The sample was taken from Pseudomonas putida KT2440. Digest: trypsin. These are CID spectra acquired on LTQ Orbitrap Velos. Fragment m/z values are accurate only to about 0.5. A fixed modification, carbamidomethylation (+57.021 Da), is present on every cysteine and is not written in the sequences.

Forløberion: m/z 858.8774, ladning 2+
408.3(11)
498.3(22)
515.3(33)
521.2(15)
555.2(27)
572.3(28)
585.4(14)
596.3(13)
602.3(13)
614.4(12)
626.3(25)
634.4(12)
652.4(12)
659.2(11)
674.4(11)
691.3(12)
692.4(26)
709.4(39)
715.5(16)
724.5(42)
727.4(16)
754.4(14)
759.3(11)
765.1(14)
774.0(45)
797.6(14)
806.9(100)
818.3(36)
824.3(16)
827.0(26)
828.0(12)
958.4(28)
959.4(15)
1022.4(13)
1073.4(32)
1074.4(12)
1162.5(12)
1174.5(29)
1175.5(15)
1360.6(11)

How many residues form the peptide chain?
Peptide length = 17 residues.

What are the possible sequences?
GIVSGETDGM(ox)QAFM(ox)GGK
Match confidence: almost certain, 99%

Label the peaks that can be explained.
408.3 (y_4), 555.2 (y_5), 754.4 (y_7), 958.4 (y_9), 1073.4 (y_10), 1174.5 (y_11), 652.4 (y_12 2+), 1360.6 (y_13), 724.5 (y_14 2+), 774.0 (y_15 2+), 759.3 (b_8), 1162.5 (b_12), 515.3 (a_6), 626.3 (y_6 or b_7-H2O), 959.4 (y_9 isotope), 1074.4 (y_10 isotope), 1175.5 (y_11 isotope)

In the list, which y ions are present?
y4, y5, y7, y9, y10, y11, y12, y13, y14 and y15.

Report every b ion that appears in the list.
b8 and b12.

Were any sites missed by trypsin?
It has none.